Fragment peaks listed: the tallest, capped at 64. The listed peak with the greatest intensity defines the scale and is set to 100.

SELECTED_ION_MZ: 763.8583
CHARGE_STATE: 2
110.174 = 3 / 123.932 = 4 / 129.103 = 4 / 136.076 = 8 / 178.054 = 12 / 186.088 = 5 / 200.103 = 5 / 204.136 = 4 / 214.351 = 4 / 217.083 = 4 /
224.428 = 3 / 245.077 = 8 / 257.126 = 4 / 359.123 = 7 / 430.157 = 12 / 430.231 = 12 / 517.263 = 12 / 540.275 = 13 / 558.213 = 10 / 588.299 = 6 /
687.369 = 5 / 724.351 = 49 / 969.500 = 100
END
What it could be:
* DEGGAQPGQVASPEGK	secure, 99%
Modifications: none | Elemental formula: C62H99N19O26 | Calculated mass: 1525.7009 Da | Precursor mass error: +0.8 ppm | Explained intensity: 72% | Backbone bonds with an ion: 9 of 15 | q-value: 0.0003 | Source protein: Alanine:cation symporter family protein (HWQ14_19160, A0A7H8UIT7) | Location: 478-493 | Measured neutral mass: 1525.702 Da
Labelled peaks: 129.103 = y1-H2O, 186.088 = int(GQ), 200.103 = int(AQ), 204.136 = y2, 217.083 = a2, 245.077 = b2, 257.126 = int(GAQ), 359.123 = b4, 430.157 = b5, 430.231 = y4, 517.263 = y5, 540.275 = y11-H2O^2, 558.213 = b6, 588.299 = y6, 687.369 = y7, 969.500 = y10

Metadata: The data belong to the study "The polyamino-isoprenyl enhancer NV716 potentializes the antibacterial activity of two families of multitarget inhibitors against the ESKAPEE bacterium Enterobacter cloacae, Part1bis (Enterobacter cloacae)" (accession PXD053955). Sampled organism(s): Enterobacter cloacae. The study tests whether the membrane-permeabilizing enhancer NV716 lets oxadiazolone (OX) and cyclipostin/cyclophostin (CyC) inhibitors act on Enterobacter cloacae. It identifies their protein targets by click-chemistry activity-based protein profiling. Cultures were treated with alkyne probes iBPyneOX or CyC32yne plus NV716, or DMSO plus NV716 as the control. Biotin-clicked proteins were enriched on streptavidin and compared by label-free quantification. Recorded for this sample: strain: ATCC 23355; material: cell lysate; extract: streptavidin enrichment of click-labelled proteins. Digested with trypsin. What were the spectra measured on? Q Exactive Plus. Fragments with a clear isotope pattern were recalculated as singly charged ions.